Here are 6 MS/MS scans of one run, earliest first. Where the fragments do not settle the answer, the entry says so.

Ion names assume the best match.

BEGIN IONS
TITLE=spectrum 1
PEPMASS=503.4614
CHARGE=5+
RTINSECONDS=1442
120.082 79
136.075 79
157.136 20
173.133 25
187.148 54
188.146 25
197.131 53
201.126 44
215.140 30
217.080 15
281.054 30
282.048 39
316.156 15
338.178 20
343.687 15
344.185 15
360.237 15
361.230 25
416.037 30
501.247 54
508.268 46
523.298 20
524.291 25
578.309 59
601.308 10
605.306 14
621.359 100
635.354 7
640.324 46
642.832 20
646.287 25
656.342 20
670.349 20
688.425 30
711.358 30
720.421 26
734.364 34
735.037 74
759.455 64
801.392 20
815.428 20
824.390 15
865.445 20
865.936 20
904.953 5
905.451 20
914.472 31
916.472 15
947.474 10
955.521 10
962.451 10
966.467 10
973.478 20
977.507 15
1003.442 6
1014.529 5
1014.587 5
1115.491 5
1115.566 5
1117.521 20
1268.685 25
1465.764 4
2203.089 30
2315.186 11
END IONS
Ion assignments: 360.24 y3 +GKR, 523.30 y4 +Y, 343.69 y5^2 +Y, 801.39 y6 +D, 914.47 y7 +L, 201.13 b2 +VT, 905.45 b17-H2O^2, 136.08 immonium Y
Sequences that fit:
1. VTIANAHDELIHDAVLDYYGKR (strong, 90%)
Modifications: none; Share of listed intensity explained: 14%; Backbone bonds with an ion: 6 of 21

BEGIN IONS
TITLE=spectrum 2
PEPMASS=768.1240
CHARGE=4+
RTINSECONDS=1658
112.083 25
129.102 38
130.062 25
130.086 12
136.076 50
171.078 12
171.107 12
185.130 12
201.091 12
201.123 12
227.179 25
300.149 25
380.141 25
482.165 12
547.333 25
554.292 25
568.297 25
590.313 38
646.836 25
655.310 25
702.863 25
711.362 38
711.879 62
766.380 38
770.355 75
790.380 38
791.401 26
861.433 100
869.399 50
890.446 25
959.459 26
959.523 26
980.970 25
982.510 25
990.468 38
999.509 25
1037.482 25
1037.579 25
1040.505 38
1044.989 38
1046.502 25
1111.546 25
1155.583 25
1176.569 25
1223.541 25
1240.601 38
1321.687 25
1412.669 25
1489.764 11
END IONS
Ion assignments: 568.30 y4, 655.31 y5 +S, 770.36 y6 +D, 982.51 y8 +IV, 1040.51 y17^2, 790.38 b7, 861.43 b8 +A, 990.47 b9 +E, 1223.54 b11-NH3, 136.08 immonium Y
Sequences that fit:
1. RVYDANAAEYSAVEYKEQIVDSMVYR (strong, 90%)
Modifications: none; Share of listed intensity explained: 30%; Backbone bonds with an ion: 7 of 25

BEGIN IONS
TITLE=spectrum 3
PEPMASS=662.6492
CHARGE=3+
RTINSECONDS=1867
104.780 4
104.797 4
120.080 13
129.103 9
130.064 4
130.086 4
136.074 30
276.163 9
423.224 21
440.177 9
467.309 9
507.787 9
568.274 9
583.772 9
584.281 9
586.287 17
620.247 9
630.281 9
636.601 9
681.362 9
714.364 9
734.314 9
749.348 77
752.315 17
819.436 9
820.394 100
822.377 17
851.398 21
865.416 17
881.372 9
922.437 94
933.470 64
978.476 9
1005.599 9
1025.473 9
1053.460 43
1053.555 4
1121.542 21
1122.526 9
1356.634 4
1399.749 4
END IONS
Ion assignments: 423.22 y3 +FEK, 586.29 y4 +Y, 749.35 y5 +Y, 820.39 y6 +A, 933.47 y7 +I, 1121.54 y9 +GM, 752.32 b7, 865.42 b8 +I, 922.44 b9 +G, 1053.46 b10 +M, 583.77 b11^2 +I, 129.10 y1-H2O, 130.09 y1-NH3, 568.27 y4-H2O, 734.31 b7-H2O, 1025.47 a10, 120.08 immonium F, 136.07 immonium Y
Sequences that fit:
1. ATPHETDIGMIAYYFEK (very strong, 99%)
Modifications: none; Share of listed intensity explained: 75%; Backbone bonds with an ion: 8 of 16

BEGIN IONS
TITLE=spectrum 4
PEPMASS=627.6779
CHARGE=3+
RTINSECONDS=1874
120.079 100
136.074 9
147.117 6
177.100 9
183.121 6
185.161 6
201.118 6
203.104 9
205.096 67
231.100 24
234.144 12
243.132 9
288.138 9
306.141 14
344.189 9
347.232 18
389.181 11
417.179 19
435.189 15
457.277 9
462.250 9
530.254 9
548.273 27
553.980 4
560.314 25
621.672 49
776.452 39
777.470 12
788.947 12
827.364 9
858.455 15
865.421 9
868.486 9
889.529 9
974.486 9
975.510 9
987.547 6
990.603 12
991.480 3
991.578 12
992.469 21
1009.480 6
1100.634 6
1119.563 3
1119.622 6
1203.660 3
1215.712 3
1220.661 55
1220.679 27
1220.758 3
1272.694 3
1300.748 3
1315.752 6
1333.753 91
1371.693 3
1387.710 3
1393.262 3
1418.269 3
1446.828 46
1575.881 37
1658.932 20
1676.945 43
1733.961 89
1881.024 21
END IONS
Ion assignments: 234.14 y2 +SK, 347.23 y3 +L, 462.25 y4 +D, 776.45 y7 +SKV, 889.53 y8 +I, 1119.62 y10 +ET, 560.31 y10^2, 1220.68 y11 +T, 1333.75 y12 +I, 1446.83 y13 +I, 1575.88 y14 +E, 1676.95 y15 +T, 1733.96 y16 +G, 205.10 b2 +FG, 306.14 b3 +T, 435.19 b4 +E, 548.27 b5 +I, 1203.66 y11-NH3, 1315.75 y12-H2O, 1658.93 y15-H2O, 288.14 b3-H2O, 417.18 b4-H2O, 530.25 b5-H2O, 974.49 b9-H2O, 177.10 a2, 621.67 p-H2O^3, 1881.02 p, 243.13 int(EI), 120.08 immonium F
Sequences that fit:
1. FGTEIITETISKVDLSK (very strong, 99%)
Modifications: none; Share of listed intensity explained: 72%; Backbone bonds with an ion: 12 of 16

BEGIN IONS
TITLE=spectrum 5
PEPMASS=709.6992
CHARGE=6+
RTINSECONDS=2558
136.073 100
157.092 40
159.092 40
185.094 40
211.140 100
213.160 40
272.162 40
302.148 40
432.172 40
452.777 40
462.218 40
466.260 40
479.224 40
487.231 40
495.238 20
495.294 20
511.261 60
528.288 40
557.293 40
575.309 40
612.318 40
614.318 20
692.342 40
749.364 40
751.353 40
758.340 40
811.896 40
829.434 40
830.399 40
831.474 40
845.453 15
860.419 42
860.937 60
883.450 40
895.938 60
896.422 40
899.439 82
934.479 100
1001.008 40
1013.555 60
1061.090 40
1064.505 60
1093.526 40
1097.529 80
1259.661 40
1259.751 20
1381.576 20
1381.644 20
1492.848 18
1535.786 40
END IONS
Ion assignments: 1097.53 y10, 1535.79 y14, 811.90 y15^2 +S, 860.42 y16^2 +P, 895.94 y17^2 +A, 1001.01 y19^2 +PL, 575.31 b6, 302.15 b3-H2O, 557.29 b6-H2O, 614.32 b7-H2O, 830.40 b9-NH3, 1064.51 b11-NH3, 466.26 int(PLAPS), 511.26 int(PNLW), 136.07 immonium Y, 159.09 immonium W
Sequences that fit:
1. ATFAAIGNTYAFLTPNLWAQTPLAPSPLEVYAEEASGSKR (weak, 60%)

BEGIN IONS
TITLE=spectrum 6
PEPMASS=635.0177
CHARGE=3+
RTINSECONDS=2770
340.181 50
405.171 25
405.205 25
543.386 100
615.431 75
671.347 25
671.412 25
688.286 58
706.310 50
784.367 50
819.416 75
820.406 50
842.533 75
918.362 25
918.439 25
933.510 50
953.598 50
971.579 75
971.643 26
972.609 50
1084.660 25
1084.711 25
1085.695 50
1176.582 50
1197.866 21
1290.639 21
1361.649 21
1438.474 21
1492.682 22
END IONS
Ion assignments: 543.39 y5, 842.53 y8 +DLA, 971.58 y9 +E, 1084.66 y10 +I, 706.31 b6, 688.29 b6-H2O
Sequences that fit:
1. VEFQDSIIEDLALLGIK (strong, 90%)
Modifications: none; Share of listed intensity explained: 31%; Backbone bonds with an ion: 5 of 16

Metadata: The sample: organism: Schwanniomyces etchellsii; strain: CECT 11406; material: yeast cells. The digesting enzyme was trypsin. Acquired on TripleTOF 6600+.